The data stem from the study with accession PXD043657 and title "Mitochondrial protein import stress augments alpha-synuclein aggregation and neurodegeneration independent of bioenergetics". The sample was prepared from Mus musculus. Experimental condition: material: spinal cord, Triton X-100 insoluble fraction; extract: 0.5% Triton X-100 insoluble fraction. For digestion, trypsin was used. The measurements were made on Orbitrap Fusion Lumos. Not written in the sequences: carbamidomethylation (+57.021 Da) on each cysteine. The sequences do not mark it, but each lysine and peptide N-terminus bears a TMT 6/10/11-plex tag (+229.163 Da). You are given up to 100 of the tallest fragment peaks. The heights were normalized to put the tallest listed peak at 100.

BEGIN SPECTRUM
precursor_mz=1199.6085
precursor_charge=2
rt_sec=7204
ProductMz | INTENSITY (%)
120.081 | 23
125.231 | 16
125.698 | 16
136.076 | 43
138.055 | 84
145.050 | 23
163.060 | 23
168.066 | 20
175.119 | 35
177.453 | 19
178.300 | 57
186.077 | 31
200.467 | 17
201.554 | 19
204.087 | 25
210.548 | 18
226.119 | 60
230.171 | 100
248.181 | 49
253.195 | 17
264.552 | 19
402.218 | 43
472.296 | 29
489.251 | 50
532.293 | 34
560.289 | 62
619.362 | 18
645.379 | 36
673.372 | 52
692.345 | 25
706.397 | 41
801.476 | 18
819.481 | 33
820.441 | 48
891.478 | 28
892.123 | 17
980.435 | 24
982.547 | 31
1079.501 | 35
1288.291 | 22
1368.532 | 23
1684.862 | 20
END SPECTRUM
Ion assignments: 175.119 -> y1 +R | 402.218 -> b2 +GD | 489.251 -> b3 +S | 560.289 -> b4 +A | 673.372 -> b5 +L | 820.441 -> b6 +F | 891.478 -> b7 +A | 532.293 -> a4 | 645.379 -> a5 | 120.081 -> Imm-F | 230.171 -> cleaved tag
Match: GDSALFAVNGFNMLINGGSER (prob. 0.90)
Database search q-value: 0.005
Protein match: Microtubule-associated protein 1B (Map1b, P14873)
Position in protein: 270-290
Observed mass: 2397.202 Da
Order not fixed by the main ion series: G1-D2, V8-E20